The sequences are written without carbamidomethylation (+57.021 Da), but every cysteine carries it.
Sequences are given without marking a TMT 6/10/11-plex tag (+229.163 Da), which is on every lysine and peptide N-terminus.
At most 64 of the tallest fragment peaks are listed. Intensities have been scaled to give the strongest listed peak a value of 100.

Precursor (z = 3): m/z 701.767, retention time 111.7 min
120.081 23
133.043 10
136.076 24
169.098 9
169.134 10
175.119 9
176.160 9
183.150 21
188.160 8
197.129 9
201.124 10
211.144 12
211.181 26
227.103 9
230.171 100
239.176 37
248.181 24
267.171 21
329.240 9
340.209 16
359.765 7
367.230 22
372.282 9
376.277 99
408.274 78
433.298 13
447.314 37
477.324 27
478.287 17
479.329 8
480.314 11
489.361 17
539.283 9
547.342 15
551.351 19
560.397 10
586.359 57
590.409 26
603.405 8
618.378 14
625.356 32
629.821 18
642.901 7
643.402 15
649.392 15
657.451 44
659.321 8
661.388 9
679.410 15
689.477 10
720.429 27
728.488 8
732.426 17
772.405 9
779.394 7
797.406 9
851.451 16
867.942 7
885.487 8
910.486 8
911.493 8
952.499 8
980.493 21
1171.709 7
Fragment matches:
immonium C(cam): 133.043
whole tag: 230.171
y(1): 376.277
b(3)²⁺: 408.274
y(2): 489.361
b(7)²⁺: 586.359
b(8)²⁺: 642.901
y(3): 649.392
y(4): 720.429
b(7): 1171.709
Candidate: KLN[+0.9840]GLADLVACIK
Confidence in the match: almost certain, 98%
Formula: C86[13C]12H170N19[15N]3O25S
Theoretical neutral mass: 2102.2742 Da
Cleavages seen: 7 of 12
Protein's organism: Mus musculus
Measured neutral mass: 2102.279 Da
Residues the ladder does not order: K1-N3, G4-D7

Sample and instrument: Organism(s): Mus musculus. Sample details: material: spinal cord, Triton X-100 insoluble fraction; extract: 0.5% Triton X-100 insoluble fraction. Cleavage enzyme: trypsin. Note that the instrument was Orbitrap Fusion Lumos.